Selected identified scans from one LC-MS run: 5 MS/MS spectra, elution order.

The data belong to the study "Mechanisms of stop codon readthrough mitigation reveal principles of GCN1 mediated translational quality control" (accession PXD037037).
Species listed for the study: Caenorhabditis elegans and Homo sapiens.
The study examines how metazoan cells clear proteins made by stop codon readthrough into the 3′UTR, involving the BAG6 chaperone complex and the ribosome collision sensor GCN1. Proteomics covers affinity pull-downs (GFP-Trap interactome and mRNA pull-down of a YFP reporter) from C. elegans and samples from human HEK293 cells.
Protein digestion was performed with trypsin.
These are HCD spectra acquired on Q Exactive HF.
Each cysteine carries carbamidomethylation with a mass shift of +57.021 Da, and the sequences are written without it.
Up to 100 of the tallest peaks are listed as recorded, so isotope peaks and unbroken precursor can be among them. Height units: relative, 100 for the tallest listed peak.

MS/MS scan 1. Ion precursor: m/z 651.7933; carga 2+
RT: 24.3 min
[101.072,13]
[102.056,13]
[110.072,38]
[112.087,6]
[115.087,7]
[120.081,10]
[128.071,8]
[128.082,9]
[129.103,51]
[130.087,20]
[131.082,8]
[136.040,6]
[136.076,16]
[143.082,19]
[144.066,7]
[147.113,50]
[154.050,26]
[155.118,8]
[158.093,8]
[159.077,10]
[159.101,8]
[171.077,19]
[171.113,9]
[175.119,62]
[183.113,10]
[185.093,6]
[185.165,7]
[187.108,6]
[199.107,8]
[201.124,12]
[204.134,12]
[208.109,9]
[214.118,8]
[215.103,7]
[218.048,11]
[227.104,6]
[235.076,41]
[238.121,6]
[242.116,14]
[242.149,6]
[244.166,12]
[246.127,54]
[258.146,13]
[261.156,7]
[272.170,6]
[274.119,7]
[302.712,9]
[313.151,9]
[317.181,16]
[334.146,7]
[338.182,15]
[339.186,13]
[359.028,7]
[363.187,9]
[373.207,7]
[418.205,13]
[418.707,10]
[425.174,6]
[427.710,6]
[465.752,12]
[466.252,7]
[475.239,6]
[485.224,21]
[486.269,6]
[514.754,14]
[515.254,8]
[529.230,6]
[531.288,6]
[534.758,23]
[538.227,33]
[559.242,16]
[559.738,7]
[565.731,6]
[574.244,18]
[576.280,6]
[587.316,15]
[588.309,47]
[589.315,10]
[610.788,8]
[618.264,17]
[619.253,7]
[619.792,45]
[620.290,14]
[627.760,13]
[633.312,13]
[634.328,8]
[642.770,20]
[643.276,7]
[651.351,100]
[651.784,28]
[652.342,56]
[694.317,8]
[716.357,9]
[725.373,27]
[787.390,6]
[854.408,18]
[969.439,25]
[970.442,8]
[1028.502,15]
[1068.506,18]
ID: SM[Oxidation]VDEHGINER
Confidence: near certain, 99%
Mods: oxidation on M2 | Monoisotopic mass: 1301.5670 Da | Intensity explained: 31% | Order taken from the database: S1-M2, N9-E10
Fragment annotation:
E immonium: 102.056
H immonium: 110.072
R-NH3 immonium: 112.087
y1-NH3: 158.093
b2-CH4SO: 171.077
y1: 175.119
b2: 235.076
b3: 334.146
y6^2: 363.187
y3: 418.205
y7^2: 427.710
y8^2: 485.224
y4: 531.288
y9^2: 534.758
y5: 588.309
y5+i: 589.315
parent-CH4SO^2: 619.792
parent-CH4SO^2+i: 620.290
y6: 725.373
y7: 854.408
y8: 969.439
y8+i: 970.442
y9: 1068.506

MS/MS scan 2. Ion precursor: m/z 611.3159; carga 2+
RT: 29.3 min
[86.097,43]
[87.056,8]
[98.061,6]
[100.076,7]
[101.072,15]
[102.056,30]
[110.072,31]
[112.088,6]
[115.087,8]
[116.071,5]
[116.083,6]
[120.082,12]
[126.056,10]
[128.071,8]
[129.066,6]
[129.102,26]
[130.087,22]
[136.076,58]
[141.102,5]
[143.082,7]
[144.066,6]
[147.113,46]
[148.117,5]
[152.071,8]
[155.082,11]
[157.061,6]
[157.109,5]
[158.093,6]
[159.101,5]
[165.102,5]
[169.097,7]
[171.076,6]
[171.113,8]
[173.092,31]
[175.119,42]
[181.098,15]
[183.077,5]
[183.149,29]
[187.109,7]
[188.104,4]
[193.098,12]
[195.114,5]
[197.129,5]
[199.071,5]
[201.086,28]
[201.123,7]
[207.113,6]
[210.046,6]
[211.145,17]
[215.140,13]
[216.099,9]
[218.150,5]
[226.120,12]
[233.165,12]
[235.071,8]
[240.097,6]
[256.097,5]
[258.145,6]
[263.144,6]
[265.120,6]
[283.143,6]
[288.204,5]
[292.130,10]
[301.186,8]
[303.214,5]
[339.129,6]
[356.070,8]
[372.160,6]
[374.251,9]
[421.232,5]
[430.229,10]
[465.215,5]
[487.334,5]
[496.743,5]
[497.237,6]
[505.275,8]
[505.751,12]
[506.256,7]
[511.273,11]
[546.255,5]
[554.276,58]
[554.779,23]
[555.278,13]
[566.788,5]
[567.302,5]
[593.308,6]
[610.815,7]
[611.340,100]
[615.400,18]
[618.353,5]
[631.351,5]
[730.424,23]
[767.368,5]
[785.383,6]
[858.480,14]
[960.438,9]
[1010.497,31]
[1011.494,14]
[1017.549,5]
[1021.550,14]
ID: AEYQDQLARK
Confidence: near certain, 99%
Mods: none | Monoisotopic mass: 1220.6149 Da | Intensity explained: 34% | Order taken from the database: A1-E2
Fragment annotation:
L/I immonium: 86.097
Q immonium: 101.072
E immonium: 102.056
R-NH3 immonium: 112.088
y1-H2O: 129.102
y1-NH3: 130.087
Y immonium: 136.076
y1: 147.113
y1+i: 148.117
a2: 173.092
b2-H2O: 183.077
b2: 201.086
y2: 303.214
y3: 374.251
y7-NH3^2: 421.232
y4: 487.334
y8^2: 511.273
y9-H2O^2: 566.788
y5: 615.400
y6: 730.424
y7: 858.480
y8: 1021.550

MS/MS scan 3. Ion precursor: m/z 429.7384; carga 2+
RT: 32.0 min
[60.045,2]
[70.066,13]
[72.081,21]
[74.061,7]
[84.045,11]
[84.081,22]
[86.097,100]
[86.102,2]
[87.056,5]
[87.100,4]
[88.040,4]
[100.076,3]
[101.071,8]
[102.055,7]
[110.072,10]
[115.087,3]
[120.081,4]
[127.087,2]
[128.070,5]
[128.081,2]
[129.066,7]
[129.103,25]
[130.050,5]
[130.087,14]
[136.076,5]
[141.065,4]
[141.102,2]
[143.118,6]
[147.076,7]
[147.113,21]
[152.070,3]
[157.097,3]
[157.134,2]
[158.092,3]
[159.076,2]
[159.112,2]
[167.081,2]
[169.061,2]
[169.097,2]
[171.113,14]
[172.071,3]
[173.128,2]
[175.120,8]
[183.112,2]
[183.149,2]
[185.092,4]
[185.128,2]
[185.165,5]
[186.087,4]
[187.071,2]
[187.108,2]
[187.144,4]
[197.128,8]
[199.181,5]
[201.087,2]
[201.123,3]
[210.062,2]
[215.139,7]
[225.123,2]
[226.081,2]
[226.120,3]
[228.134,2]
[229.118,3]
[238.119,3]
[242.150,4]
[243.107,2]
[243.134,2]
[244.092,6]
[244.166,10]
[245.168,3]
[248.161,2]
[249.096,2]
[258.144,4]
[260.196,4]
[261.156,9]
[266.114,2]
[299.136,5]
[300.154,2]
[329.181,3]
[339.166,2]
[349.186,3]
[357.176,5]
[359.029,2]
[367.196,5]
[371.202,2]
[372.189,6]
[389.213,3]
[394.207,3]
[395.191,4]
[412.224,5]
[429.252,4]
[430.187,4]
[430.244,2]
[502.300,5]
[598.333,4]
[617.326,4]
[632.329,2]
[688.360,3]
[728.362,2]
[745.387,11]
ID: LGADLQNK
Confidence: near certain, 99%
Mods: none | Monoisotopic mass: 857.4607 Da | Intensity explained: 51% | Order taken from the database: none
Fragment annotation:
Q-NH3 immonium: 84.045
K-NH3 immonium: 84.081
L/I immonium: 86.097
N immonium: 87.056
L/I immonium+i: 87.100
D immonium: 88.040
Q immonium: 101.071
y1-H2O: 129.103
y1-NH3: 130.087
a2: 143.118
y1: 147.113
b2: 171.113
b3: 242.150
int(GAD): 244.092
y2: 261.156
int(ADL): 300.154
a4: 329.181
b4-H2O: 339.166
b4: 357.176
y3-H2O: 371.202
y3-NH3: 372.189
y3: 389.213
y4: 502.300
y5: 617.326
y6: 688.360
y7-NH3: 728.362
y7: 745.387

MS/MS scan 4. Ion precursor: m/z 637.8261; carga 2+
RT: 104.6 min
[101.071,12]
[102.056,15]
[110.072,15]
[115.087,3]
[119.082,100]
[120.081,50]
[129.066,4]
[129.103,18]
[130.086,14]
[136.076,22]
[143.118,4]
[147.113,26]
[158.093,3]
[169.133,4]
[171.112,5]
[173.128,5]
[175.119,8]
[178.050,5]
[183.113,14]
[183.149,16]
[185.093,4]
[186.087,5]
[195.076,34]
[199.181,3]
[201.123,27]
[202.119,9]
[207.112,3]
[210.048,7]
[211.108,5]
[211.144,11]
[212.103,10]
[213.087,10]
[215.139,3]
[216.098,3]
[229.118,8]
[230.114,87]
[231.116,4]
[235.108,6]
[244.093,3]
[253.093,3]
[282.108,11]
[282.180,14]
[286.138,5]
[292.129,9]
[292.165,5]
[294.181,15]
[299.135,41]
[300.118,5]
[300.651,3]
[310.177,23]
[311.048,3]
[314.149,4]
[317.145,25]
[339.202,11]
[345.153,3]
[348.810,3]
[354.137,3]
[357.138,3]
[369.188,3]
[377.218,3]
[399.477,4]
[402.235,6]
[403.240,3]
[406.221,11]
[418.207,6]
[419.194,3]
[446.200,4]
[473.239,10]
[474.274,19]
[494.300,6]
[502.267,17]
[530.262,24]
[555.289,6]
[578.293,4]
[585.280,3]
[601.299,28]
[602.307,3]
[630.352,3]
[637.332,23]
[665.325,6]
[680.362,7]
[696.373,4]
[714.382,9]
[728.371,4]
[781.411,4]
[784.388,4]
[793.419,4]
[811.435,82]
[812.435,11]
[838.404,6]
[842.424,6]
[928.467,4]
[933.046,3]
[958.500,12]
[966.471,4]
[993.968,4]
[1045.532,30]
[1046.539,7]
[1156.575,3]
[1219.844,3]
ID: TQSFPLAGYYK
Confidence: near certain, 99%
Mods: none | Monoisotopic mass: 1273.6343 Da | Intensity explained: 59% | Order taken from the database: T1-Q2
Fragment annotation:
Q immonium: 101.071
F immonium: 120.081
int(AG): 129.066
y1-H2O: 129.103
y1-NH3: 130.086
Y immonium: 136.076
y1: 147.113
int(PL-CO): 183.149
a2: 202.119
int(SF-CO): 207.112
int(PL): 211.144
b2-H2O: 212.103
b2-NH3: 213.087
int(QS): 216.098
b2: 230.114
b2+i: 231.116
int(SF): 235.108
int(PLA): 282.180
int(AGY): 292.129
y2-H2O: 292.165
b3-H2O: 299.135
b3-NH3: 300.118
y2: 310.177
b3: 317.145
int(PLAG): 339.202
y7^2: 406.221
b4-H2O: 446.200
y3: 473.239
int(PLAGY): 502.267
y4: 530.262
y10-H2O^2: 578.293
y5: 601.299
y5+i: 602.307
int(PLAGYY): 665.325
y6: 714.382
y7: 811.435
y7+i: 812.435
y8: 958.500
y9: 1045.532
y9+i: 1046.539
y10-NH3: 1156.575

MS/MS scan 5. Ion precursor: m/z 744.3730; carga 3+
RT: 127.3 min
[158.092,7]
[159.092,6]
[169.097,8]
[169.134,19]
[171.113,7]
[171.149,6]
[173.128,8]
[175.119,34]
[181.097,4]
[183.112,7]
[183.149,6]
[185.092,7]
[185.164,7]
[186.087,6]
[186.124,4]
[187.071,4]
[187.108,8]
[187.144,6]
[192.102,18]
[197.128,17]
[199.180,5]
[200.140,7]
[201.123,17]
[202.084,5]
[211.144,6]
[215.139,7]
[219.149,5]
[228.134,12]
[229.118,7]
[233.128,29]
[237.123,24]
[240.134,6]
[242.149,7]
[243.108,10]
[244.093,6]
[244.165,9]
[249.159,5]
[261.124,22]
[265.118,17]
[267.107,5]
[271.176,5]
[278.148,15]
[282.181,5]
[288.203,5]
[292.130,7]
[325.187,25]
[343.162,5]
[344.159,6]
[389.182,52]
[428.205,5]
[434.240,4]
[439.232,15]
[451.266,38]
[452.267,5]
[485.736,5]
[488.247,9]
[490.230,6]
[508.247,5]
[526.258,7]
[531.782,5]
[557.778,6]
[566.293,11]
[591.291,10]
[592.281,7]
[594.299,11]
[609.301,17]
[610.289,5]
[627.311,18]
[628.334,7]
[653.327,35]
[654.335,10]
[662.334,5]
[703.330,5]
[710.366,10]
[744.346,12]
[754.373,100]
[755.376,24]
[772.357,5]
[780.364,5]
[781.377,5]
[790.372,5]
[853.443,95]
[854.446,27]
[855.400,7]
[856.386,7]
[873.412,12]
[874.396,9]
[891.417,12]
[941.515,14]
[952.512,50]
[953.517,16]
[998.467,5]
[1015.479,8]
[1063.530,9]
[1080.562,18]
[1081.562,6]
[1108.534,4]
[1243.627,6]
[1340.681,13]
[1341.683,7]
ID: YTPVQNSTPYQVVTSDYIR
Confidence: near certain, 99%
Mods: none | Monoisotopic mass: 2230.0906 Da | Intensity explained: 73% | Order taken from the database: Y1-T2, P3-S7
Fragment annotation:
y1-NH3: 158.092
int(PV-CO): 169.134
int(VT-CO): 173.128
y1: 175.119
int(VT-H2O): 183.112
int(PV): 197.128
int(VQ-CO): 200.140
int(VT): 201.123
int(NS): 202.084
int(VQ): 228.134
int(PY-CO): 233.128
a2: 237.123
int(QN): 243.108
int(PY): 261.124
b2: 265.118
y2-NH3: 271.176
y2: 288.203
int(YQ): 292.130
int(PVQ): 325.187
b3-H2O: 344.159
int(PYQ): 389.182
y3-NH3: 434.240
int(PVQN): 439.232
y3: 451.266
y3+i: 452.267
int(PYQV): 488.247
int(TPYQ): 490.230
int(PVQNS): 526.258
y9-H2O^2: 531.782
y4: 566.293
int(PVQNST): 627.311
y5: 653.327
y5+i: 654.335
y11-NH3^2: 662.334
y6: 754.373
y6+i: 755.376
b7-H2O: 772.357
b7: 790.372
y7: 853.443
y7+i: 854.446
b8-H2O: 873.412
b8-NH3: 874.396
b8: 891.417
y8: 952.512
y8+i: 953.517
y9-NH3: 1063.530
y9: 1080.562
y9+i: 1081.562
y10: 1243.627
y11: 1340.681
y11+i: 1341.683